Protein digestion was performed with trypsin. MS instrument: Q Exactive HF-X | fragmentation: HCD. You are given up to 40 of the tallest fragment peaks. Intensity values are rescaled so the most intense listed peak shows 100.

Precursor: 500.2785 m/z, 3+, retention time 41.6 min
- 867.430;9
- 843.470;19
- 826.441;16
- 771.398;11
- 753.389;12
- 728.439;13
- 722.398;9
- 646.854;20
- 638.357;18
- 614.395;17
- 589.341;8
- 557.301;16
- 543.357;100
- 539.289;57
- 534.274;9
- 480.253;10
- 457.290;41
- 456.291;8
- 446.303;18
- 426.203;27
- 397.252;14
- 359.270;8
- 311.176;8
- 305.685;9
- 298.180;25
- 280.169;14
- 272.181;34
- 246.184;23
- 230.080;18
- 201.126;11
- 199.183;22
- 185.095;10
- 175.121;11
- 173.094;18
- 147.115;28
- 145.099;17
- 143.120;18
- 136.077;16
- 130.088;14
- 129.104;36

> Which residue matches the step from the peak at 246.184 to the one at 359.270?
Observed 113.086, residue mass 113.084, matched to leucine or isoleucine (L/I).

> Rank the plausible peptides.
EAKDLVDNAPSIVK (prob. 90%)

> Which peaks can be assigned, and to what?
y1-H2O (129.104), y1-NH3 (130.088), y1 (147.115), a2 (173.094), internal-PS (185.095), internal-SI (201.126), internal-DN (230.080), y2 (246.184), y5^2 (272.181), internal-PSI-H2O (280.169), internal-PSI (298.180), b3-H2O (311.176), y3 (359.270), internal-PSIV (397.252), b4-H2O (426.203), y4 (446.303), internal-KDLV (456.291), b5-H2O (539.289), y5 (543.357), b5 (557.301), y6 (614.395), b6-H2O (638.357), y7 (728.439), b7-H2O (753.389), b7 (771.398), y8-NH3 (826.441), y8 (843.470), b8-H2O (867.430)

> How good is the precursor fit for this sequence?
The expected m/z is 500.2752, making the error +6.5 ppm.

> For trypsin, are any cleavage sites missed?
The peptide has 1, after K3.

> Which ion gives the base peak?
The ion at m/z 543.357 is y5, corresponding to the last 5 residues (PSIVK), charge 1+.

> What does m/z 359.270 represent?
It is y3 at m/z 359.270: the last 3 residues (IVK), charge 1+.